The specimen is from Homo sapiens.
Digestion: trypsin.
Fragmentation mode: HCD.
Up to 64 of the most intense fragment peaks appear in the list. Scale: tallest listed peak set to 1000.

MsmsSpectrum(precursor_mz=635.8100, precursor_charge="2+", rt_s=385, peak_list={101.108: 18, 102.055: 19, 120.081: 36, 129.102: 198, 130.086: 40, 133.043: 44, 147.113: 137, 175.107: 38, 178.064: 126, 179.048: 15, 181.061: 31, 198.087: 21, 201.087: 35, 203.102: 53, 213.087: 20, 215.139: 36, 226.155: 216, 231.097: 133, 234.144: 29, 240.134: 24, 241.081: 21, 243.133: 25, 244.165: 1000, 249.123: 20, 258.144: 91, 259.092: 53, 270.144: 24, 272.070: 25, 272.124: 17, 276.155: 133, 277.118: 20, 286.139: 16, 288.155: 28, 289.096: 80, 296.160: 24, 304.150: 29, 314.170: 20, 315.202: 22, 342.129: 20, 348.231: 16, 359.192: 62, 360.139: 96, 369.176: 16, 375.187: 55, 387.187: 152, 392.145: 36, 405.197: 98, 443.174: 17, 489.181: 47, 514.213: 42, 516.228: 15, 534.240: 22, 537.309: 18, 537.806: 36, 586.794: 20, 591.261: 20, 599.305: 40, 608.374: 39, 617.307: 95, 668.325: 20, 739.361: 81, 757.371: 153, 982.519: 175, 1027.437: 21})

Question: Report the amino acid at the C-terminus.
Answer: Lysine, symbol K.

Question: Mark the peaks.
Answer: 244.17 (y2), 226.16 (y2-H2O), 129.10 (y1-H2O), 982.52 (y9), 757.37 (y7), 147.11 (y1), 231.10 (internal EE-CO), 739.36 (y7-H2O), 289.10 (b2), 259.09 (internal EE), 133.04 (a1), 514.21 (internal PSEEA), 130.09 (y1-NH3), 201.09 (internal EA), 272.07 (b2-NH3), 315.20 (y3), 241.08 (internal EE-H2O), 668.33 (internal PKPSEE), 102.06 (E immonium), 101.11 (K immonium), 443.17 (internal PSEE)

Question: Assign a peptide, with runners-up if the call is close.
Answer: C(+57.02)QPKPSEEAPK (99%)